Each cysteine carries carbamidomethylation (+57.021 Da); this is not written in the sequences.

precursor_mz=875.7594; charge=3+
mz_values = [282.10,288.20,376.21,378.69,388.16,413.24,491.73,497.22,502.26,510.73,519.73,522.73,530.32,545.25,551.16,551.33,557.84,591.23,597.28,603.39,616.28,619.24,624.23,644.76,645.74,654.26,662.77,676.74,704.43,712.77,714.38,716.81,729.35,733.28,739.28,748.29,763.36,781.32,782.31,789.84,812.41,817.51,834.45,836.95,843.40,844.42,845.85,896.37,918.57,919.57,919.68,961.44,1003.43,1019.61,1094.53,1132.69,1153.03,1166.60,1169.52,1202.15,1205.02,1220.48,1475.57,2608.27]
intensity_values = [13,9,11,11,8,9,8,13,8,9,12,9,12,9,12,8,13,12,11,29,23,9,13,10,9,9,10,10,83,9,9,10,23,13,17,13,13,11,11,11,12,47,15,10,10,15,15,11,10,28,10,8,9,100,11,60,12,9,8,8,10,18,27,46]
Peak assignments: {"y(5)": 603.39, "y(6)": 704.43, "y(7)": 817.51, "y(8)": 918.57, "y(9)": 1019.61, "y(10)": 1132.69, "b(5)": 616.28, "b(6)": 729.35, "b(7)": 843.40, "b(8)": 1003.43, "b(10)": 1220.48, "b(11)++": 654.26, "b(21)++": 1169.52, "y(10)-H2O++": 557.84, "b(4)-H2O": 497.22, "b(11)-NH3++": 645.74, "b(13)-H2O": 1475.57, "b(15)-NH3++": 845.85, "b(16)-NH3++": 896.37, "int(LNC)": 388.16}
Assignment: TFHETLNCCGSN(+0.98)ALTTLTTTILR
How sure: 0.80
Could also be: TFHETLNCCGSNALTTLTTTILR isolated at M+1, probability 0.20
Source protein: CD81 antigen (Cd81, P35762) | Protein positions: 149-171 | Taxon: Mus musculus

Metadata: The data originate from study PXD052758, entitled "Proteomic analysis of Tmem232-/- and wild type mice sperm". Source organism: Mus musculus. Digestion of the proteins employed trypsin. The peptides were measured on timsTOF Pro. These are deconvoluted peaks, so an ion of higher charge, the precursor included, can appear at its 1+ m/z.